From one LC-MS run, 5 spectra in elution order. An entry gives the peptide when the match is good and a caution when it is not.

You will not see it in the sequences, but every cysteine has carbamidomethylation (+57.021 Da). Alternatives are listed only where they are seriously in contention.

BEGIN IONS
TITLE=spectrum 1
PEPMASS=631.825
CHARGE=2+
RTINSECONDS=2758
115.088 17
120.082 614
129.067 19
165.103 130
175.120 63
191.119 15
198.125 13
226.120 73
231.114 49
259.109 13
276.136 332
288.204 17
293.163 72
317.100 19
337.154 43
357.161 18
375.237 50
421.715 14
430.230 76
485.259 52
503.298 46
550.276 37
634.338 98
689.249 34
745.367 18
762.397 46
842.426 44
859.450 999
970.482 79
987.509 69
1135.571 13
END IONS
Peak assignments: 175.120 is y1; 288.204 is y2; 375.237 is y3; 503.298 is y4; 634.338 is y5; 762.397 is y6; 859.450 is y7; 430.230 is y7^2; 987.509 is y8; 129.067 is b2; 276.136 is b3; 745.367 is y6-17; 842.426 is y7-17; 421.715 is y7-17^2; 970.482 is y8-17; 198.125 is int QP-28; 226.120 is int QP; 357.161 is int PQM; 120.082 is imm F
ID: GAFQPQMQSLR - near certain, 99%
Share of listed intensity explained: 84%
Neutral mass: 1261.635 Da
Residues the ladder does not order: G1-A2

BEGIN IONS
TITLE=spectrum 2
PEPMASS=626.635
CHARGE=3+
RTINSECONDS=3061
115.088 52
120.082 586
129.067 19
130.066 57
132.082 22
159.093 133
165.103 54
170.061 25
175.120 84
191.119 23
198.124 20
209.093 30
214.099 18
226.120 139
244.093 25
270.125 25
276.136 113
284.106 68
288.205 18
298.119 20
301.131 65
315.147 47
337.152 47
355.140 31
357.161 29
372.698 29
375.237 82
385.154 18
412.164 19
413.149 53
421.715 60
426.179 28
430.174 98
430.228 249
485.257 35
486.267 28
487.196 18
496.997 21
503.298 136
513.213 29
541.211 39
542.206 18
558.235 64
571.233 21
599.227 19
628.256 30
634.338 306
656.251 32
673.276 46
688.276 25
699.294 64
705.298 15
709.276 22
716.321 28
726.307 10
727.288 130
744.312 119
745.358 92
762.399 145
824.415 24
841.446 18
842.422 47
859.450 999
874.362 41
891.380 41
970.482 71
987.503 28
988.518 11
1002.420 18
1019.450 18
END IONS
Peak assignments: 175.120 is y1; 288.205 is y2; 375.237 is y3; 503.298 is y4; 634.338 is y5; 762.399 is y6; 859.450 is y7; 430.228 is y7^2; 987.503 is y8; 301.131 is b2; 430.174 is b3; 673.276 is b5; 744.312 is b6; 891.380 is b7; 1019.450 is b8; 486.267 is y4-17; 372.698 is y6-18^2; 841.446 is y7-18; 842.422 is y7-17; 421.715 is y7-17^2; 970.482 is y8-17; 485.257 is y8-18^2; 284.106 is b2-17; 412.164 is b3-18; 413.149 is b3-17; 599.227 is b4-17; 656.251 is b5-17; 726.307 is b6-18; 727.288 is b6-17; 874.362 is b7-17; 1002.420 is b8-17; 716.321 is a6; 129.067 is int GA; 198.124 is int QP-28; 226.120 is int QP; 244.093 is int NE; 276.136 is int FQ; 315.147 is int WGA; 357.161 is int PQM; 487.196 is int NEWG; 120.082 is imm F; 159.093 is imm W
ID: WNEWGAFQPQMQSLR - near certain, 99%
Share of listed intensity explained: 82%
Neutral mass: 1876.883 Da
Residues the ladder does not order: W1-N2, W4-G5

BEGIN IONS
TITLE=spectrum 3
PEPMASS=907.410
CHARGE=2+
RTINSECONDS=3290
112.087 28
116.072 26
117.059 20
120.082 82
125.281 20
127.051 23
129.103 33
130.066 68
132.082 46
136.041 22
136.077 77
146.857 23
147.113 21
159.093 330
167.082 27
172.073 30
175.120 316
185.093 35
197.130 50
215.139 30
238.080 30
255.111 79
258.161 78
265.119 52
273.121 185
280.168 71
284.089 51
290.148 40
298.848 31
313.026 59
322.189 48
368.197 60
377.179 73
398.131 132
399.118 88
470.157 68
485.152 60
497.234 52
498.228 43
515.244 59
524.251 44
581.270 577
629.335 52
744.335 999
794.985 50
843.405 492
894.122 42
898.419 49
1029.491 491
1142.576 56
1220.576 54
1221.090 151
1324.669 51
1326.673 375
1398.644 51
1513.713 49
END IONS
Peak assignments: 175.120 is y1; 290.148 is y2; 377.179 is y3; 524.251 is y4; 581.270 is y5; 744.335 is y6; 843.405 is y7; 1029.491 is y8; 515.244 is y8^2; 1142.576 is y9; 1326.673 is y11; 273.121 is y2-17; 284.089 is b3-18; 399.118 is b4-18; 470.157 is b5-18; 898.419 is p-18^2; 167.082 is int PS-18; 185.093 is int PS; 112.087 is imm R-17; 120.082 is imm F; 136.077 is imm Y; 159.093 is imm W
ID: Q[+0.9840]GDDAPSLWVYGFSDR - very likely, 90% / QGDDAPSLWVYGFSDR isolated at M+1 - long shot, 5%
A deamidated peptide is hard to tell from a heavier isotope of the unmodified one.
Share of listed intensity explained: 73%
Neutral mass: 1812.805 Da
Residues the ladder does not order: Q1-A5, P6-S7

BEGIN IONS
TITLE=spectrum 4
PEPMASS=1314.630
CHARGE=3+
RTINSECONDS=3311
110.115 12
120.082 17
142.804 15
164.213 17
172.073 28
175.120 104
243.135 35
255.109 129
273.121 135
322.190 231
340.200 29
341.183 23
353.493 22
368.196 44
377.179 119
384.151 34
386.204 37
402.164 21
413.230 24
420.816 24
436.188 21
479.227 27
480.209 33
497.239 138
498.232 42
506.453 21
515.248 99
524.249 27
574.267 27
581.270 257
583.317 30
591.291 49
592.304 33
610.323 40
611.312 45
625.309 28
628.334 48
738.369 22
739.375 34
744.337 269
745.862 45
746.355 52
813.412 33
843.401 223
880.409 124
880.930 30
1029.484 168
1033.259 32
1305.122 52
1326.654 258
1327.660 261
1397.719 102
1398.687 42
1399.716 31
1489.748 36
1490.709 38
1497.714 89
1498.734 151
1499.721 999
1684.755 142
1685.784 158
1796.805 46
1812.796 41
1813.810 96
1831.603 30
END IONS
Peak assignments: 175.120 is y1; 377.179 is y3; 524.249 is y4; 581.270 is y5; 744.337 is y6; 843.401 is y7; 1029.484 is y8; 515.248 is y8^2; 1326.654 is y11; 1684.755 is y15; 1813.810 is y16; 273.121 is y2-17; 386.204 is int GNTI; 120.082 is imm F; 1327.660 is y11 M+1
ID: EHKISLFEGANFKGNTIEIQ[+0.9840]GDDAPSLWVYGFSDR - likely, 75% / EHKISLFEGANFKGN[+0.9840]TIEIQGDDAPSLWVYGFSDR - long shot, 5%
Too few site-determining ions to place the modification firmly.
Neutral mass: 3940.868 Da

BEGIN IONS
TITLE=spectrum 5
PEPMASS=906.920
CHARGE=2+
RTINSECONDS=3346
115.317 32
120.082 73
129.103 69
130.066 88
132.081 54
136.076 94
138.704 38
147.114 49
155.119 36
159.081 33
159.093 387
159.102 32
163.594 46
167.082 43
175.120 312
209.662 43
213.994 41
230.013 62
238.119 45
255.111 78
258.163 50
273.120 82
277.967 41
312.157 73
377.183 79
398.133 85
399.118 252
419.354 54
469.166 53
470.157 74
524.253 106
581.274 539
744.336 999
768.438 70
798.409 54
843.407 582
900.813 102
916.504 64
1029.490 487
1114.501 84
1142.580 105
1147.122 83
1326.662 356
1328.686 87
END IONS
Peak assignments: 175.120 is y1; 377.183 is y3; 524.253 is y4; 581.274 is y5; 744.336 is y6; 843.407 is y7; 1029.490 is y8; 1142.580 is y9; 1326.662 is y11; 398.133 is b4-18; 399.118 is b4-17; 469.166 is b5-18; 470.157 is b5-17; 273.120 is a3; 120.082 is imm F; 136.076 is imm Y; 159.093 is imm W
ID: QGDDAPSLWVYGFSDR - near certain, 99%
Share of listed intensity explained: 75%
Neutral mass: 1811.825 Da
Residues the ladder does not order: Q1-A5, P6-S7, S14-D15

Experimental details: In terms of species, the sample is from Homo sapiens. The fragmentation method was HCD.